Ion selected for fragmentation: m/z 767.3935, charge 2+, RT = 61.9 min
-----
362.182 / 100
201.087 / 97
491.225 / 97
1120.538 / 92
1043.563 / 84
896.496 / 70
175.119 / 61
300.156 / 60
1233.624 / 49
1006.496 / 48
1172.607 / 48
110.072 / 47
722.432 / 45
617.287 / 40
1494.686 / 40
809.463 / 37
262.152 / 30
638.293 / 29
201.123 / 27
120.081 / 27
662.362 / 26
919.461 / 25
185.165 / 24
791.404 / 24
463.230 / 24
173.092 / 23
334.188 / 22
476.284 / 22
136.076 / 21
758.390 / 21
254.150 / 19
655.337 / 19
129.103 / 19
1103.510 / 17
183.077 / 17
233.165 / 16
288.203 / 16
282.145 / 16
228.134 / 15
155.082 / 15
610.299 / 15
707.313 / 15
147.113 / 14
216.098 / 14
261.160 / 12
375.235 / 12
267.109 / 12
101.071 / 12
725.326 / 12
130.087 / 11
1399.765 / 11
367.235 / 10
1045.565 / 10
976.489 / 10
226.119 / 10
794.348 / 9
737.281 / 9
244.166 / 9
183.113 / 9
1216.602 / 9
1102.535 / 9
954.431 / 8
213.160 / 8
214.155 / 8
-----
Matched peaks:
mz,ion
175.119,y1
288.203,y2
722.432,y6
809.463,y7
896.496,y8
1043.563,y9
1172.607,y10
655.337,y11^2+
362.182,b3
491.225,b4
638.293,b5
725.326,b6
707.313,b6-18
794.348,b7-18
334.188,a3
463.230,a4
610.299,a5
758.390,prec-18^2+
267.109,HE internal
101.071,immonium Q
110.072,immonium H
120.081,immonium F
Shortlist:
1. [Gln->pyro-Glu]-QLHEFSSPSHLLR (very high, 99%)
Modifications: cyclisation to pyroglutamate on the N-terminus
Elemental formula: C69H104N20O20
Calculated monoisotopic mass: 1532.7736 Da
Share of listed intensity explained: 46%
Backbone bonds with an ion: 8 of 12
From protein: Tumor protein 63 (TP63, Q9H3D4)
Position in protein: 606-618
Order not fixed by the main ion series: Q1-L2, P8-L11

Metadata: Material from Homo sapiens was analysed. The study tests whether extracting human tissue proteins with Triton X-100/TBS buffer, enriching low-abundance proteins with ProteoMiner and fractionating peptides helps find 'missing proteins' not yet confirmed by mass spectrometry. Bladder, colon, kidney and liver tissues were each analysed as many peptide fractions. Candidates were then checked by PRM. Conditions of this sample: material: bladder tissue; method: LC-MS/MS, Q Exactive HF. Proteins were digested with trypsin. Acquired with HCD fragmentation.